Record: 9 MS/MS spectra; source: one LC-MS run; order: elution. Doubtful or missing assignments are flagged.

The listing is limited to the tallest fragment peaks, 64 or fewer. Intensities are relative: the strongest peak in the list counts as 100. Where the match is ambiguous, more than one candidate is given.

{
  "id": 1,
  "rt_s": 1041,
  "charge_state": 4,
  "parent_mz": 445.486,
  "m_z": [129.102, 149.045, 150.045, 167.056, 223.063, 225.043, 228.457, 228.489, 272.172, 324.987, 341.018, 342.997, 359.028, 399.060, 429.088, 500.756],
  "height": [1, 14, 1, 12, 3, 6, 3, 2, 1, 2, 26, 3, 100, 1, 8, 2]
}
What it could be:
  QLAVMVHPDKNHHPR (prob. 60%)
  anything else (prob. 40%)
Ion assignments:
y8++ 500.756
y2 272.172

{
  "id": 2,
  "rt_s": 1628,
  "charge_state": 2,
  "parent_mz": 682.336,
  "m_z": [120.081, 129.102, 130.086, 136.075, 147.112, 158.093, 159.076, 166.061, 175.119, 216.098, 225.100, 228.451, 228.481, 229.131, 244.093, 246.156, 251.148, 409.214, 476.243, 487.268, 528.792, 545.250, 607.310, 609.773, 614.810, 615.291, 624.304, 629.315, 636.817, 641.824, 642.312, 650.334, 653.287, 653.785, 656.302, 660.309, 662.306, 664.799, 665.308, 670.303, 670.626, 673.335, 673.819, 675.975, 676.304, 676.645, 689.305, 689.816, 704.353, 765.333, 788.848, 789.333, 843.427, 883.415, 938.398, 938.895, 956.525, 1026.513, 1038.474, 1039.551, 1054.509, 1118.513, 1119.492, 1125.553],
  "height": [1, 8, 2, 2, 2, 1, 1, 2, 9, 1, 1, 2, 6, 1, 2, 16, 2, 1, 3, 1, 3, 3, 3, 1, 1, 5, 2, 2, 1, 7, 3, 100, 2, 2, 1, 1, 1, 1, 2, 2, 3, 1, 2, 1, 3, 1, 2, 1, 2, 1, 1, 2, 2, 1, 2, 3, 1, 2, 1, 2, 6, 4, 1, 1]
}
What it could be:
  NEM(+15.99)LRVETEAR (prob. 99%)
Theoretical neutral mass: 1362.6562 Da
Ion assignments:
prec-CH4SO++ 650.334
y2 246.156
y1 175.119
b9-CH4SO 1054.509
b9 1118.513
y4 476.243
y6 704.353
prec-NH3++ 673.819
b2 244.093
y7-NH3 843.427
y8-NH3 956.525
a2 216.098
b10-CH4SO 1125.553
prec-H2O++ 673.335
y1-NH3 158.093
y2-NH3 229.131
y8++ 487.268
b5 660.309

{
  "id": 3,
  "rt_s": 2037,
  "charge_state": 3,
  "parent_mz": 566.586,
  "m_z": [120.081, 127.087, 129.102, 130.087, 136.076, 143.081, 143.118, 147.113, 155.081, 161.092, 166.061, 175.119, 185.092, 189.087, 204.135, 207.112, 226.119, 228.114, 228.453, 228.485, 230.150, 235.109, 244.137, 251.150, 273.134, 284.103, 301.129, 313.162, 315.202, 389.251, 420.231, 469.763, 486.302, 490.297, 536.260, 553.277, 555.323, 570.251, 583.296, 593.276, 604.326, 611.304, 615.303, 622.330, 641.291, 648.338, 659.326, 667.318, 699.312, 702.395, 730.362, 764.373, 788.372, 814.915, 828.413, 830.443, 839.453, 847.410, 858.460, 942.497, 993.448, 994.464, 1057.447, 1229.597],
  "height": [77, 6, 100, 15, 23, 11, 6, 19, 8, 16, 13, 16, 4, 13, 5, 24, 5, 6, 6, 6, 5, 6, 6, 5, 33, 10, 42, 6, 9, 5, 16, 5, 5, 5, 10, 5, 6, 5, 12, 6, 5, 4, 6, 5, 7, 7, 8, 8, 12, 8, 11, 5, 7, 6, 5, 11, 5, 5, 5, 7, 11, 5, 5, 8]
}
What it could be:
  YHPDKGGDEVM(+15.99)FMR (prob. 60%)
  YHPDKGGDEVMFM(+15.99)R (prob. 30%)
Localization is not certain.
Ion assignments (best match):
immonium F 120.081
b2 301.129
a2 273.134
immonium Y 136.076
y1 175.119
y12++ 699.312
y9-CH4SO 993.448
y12-CH4SO++ 667.318
y10++ 593.276
y9 1057.447
y6-CH4SO 764.373
int(PDKGGD) 570.251

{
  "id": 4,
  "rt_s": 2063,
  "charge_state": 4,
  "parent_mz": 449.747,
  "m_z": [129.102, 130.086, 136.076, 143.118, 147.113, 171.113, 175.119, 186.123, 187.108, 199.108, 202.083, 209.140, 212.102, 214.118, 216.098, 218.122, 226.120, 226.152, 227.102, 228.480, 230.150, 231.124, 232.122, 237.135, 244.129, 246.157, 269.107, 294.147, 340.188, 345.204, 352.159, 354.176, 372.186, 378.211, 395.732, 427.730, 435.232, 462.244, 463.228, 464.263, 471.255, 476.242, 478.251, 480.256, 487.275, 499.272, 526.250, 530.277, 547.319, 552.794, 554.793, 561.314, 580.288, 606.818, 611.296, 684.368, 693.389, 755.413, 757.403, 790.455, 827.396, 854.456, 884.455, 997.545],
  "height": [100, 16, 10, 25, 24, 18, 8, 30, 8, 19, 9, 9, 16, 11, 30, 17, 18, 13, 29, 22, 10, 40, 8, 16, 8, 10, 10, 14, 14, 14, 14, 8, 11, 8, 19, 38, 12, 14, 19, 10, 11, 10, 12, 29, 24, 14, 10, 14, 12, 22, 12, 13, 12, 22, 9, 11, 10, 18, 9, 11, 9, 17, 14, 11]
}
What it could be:
  VAVNSLSQLEAHNKGTK (prob. 99%)
Theoretical neutral mass: 1794.9588 Da
Ion assignments:
y1-H2O 129.102
a2 143.118
y1 147.113
y11++ 606.818
y7 755.413
b2 171.113
y1-NH3 130.086
y9++ 499.272
y8 884.455
y10-NH3++ 554.793
y5 547.319
int(AVNS) 372.186
b5 471.255
y6 684.368
y9 997.545
y2-H2O 230.150
y7++ 378.211

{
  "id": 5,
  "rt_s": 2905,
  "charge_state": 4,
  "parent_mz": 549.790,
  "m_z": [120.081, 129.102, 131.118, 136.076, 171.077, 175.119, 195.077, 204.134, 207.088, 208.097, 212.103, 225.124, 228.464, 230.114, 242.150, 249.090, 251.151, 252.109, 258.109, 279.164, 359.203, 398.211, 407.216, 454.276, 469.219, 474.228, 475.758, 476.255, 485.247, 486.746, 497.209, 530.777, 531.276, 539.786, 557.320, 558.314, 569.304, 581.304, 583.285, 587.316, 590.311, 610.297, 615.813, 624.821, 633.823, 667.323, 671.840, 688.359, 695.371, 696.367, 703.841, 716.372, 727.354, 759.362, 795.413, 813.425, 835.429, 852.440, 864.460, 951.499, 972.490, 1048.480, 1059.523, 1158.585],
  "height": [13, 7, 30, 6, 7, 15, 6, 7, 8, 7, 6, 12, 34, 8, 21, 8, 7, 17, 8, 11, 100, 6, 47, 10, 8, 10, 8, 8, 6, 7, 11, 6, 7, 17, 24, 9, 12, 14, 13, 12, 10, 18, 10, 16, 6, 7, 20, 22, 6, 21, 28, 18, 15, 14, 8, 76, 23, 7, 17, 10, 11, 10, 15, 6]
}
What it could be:
  QEVSRIPASQTSVPFDHLGK (prob. 90%)
Theoretical neutral mass: 2195.1335 Da
Ion assignments:
y7 813.425
y7++ 407.216
b6-NH3 696.367
y6 716.372
int(PFDHL) 610.297
b8-NH3 864.460
b10-H2O++ 539.786
b5-NH3 583.285
immonium F 120.081
y5 569.304
b11-H2O++ 590.311
y4 454.276
b2 258.109
y7-H2O 795.413
a2 230.114
b9-H2O++ 475.758
int(PFDHLG) 667.323
y2 204.134
y1-H2O 129.102
b12-H2O++ 633.823
y7-H2O++ 398.211

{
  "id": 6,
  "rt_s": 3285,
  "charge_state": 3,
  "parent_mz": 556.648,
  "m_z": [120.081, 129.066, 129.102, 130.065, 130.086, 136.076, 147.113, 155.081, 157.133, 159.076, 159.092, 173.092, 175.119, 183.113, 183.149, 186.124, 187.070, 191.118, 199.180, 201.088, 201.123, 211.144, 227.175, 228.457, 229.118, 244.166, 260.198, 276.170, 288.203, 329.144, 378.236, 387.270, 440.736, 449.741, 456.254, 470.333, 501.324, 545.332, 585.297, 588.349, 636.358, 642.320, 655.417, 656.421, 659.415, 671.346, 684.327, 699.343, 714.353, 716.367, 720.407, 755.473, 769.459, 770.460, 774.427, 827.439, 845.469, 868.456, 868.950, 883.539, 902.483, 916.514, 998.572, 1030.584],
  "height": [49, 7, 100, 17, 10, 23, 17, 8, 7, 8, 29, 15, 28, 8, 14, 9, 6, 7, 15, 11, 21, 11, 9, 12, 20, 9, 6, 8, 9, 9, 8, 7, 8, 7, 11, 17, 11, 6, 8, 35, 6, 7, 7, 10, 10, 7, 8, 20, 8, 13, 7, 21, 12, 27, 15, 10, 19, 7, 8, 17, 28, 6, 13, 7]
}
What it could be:
  LLASQGSQGAPLLSTPK (prob. 90%)
Theoretical neutral mass: 1666.9254 Da
Ion assignments:
y1-H2O 129.102
y7 755.473
y1 147.113
y9 883.539
a2 199.180
y1-NH3 130.086
b2 227.175
y2 244.166
y7++ 378.236
y5 545.332

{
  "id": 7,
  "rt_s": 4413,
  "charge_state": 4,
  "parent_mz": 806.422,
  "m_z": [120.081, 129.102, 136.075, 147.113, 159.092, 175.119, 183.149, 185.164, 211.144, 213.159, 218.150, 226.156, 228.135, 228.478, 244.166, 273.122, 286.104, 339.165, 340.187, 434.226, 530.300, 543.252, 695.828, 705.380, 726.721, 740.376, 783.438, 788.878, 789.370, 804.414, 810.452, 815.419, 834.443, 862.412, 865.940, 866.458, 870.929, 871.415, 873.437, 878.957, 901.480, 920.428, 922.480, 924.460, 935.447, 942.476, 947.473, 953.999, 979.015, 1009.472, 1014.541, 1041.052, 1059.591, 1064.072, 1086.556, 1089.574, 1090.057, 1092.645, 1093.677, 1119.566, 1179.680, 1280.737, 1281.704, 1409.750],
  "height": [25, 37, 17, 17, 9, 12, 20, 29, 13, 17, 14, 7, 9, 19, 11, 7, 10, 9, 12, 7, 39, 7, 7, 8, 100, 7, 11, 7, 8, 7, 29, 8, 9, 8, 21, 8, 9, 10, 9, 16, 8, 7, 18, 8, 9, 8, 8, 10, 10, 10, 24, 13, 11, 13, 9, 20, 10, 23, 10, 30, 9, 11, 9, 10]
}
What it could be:
  AGSGAGAAGLGTATSSVTGEPIETSPVIHLVTDAK (prob. 90%)
Theoretical neutral mass: 3221.6416 Da
Ion assignments:
y1-H2O 129.102
y15++ 810.452
y10 1092.645
y1 147.113
y2 218.150
int(EPI) 340.187
y7 783.438
y12 1280.737
y18++ 953.999
b12 871.415
y13 1409.750
int(GLG) 228.135
y11 1179.680
y13++ 705.380
y16-NH3++ 866.458
b13-H2O 924.460
b13 942.476
y4 434.226
b8 543.252
b4 273.122

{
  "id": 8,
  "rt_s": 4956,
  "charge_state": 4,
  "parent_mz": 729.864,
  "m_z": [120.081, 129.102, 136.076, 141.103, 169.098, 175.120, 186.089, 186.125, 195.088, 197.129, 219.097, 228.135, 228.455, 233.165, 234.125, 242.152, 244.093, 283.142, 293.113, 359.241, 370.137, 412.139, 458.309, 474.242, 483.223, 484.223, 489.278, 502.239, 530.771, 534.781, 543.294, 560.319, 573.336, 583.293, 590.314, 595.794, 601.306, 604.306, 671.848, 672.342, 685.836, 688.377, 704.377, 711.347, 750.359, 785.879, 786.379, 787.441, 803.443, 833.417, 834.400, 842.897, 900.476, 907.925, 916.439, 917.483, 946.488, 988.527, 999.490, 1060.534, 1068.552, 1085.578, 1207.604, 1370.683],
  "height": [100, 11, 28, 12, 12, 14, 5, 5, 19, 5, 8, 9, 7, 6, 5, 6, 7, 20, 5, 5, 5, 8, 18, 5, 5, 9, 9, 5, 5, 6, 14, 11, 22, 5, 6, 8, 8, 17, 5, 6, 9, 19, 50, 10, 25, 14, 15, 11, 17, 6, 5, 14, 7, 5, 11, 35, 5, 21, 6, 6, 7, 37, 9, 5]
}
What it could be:
  GHNCPKPVLNFYEANFPANVMDVIAR (prob. 99%)
Theoretical neutral mass: 2915.4211 Da
Ion assignments:
immonium F 120.081
y6 704.377
y10 1085.578
y8 917.483
immonium Y 136.076
b13++ 750.359
y5 573.336
y9 988.527
int(PAN) 283.142
b2 195.088
y4 458.309
y7 803.443
b11++ 604.306
b14++ 13C 786.379
y1 175.120
b15++ 842.897
b14++ 785.879
y10++ 543.294
int(PA-CO) 141.103
int(PA) 169.098
b16++ 916.439
b11 1207.604
int(LN) 228.135
b12++ 685.836
b4 412.139
b11-NH3++ 595.794
y10-NH3 1068.552
b10 1060.534
b8 833.417
y10-NH3++ 534.781
b12 1370.683
y3 359.241
b16-NH3++ 907.925
int(PV) 197.129
b10++ 530.771
b9 946.488
int(AN) 186.089
int(YE) 293.113

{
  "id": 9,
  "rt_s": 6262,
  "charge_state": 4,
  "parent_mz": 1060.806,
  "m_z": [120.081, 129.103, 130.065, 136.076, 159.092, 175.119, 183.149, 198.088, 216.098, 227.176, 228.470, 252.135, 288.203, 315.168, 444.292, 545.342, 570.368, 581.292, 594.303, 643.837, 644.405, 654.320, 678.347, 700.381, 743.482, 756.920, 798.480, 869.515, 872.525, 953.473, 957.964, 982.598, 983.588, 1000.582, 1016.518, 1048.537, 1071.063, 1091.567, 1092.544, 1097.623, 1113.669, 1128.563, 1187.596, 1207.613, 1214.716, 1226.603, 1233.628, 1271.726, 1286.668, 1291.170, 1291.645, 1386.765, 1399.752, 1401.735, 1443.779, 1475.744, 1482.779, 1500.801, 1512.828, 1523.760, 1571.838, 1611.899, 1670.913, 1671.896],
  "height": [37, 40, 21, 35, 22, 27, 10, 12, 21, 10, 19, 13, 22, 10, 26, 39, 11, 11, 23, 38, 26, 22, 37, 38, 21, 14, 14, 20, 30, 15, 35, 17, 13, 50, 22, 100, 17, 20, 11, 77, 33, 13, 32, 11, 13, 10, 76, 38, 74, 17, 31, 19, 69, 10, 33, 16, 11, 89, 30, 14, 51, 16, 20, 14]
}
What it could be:
  KLAASVLDALDPPGPTLDPLDLLPYSETRLDALDSFGSTR (prob. 90%)
Theoretical neutral mass: 4239.1951 Da
Ion assignments:
y29+++ 1048.537
b11 1097.623
y22++ 1233.628
immonium F 120.081
immonium Y 136.076
y17++ 957.964
b28-NH3++ 1443.779
y1 175.119
y6 654.320
b32-H2O++ 1670.913
b9 869.515
y19++ 1071.063
b10 982.598
y9 953.473
b8 798.480
y28++ 1523.760
int(PPG) 252.135
y20++ 1128.563
int(PGPTLD) 581.292
b6 570.368
b27++ 1401.735
Probably co-isolated: KLLELMENTDVIIVAGGDGTLQEVVTGVLR/3 at m/z 1061.59, with y2 288.203, y4 444.292, y5 545.342, y7 743.482, y8 872.525, y9 1000.582, y10 1113.669, b10 1187.596, y11 1214.716, b11 1286.668, y13 1386.765, b12 1399.752, y15 1500.801, b13 1512.828, y16 1571.838, b14 1611.899

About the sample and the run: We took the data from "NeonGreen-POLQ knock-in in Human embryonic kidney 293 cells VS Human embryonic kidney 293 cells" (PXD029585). Species: Homo sapiens. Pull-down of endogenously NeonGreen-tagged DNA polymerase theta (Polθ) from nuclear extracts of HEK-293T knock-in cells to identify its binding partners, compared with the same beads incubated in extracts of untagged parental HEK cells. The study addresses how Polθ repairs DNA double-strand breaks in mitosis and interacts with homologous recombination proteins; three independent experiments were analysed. The sample: strain: HEK-293T; material: nuclear extract; extract: mNeonGreen-Trap immunoprecipitation. Protease: trypsin. Which instrument and fragmentation? Orbitrap Exploris 480 and HCD.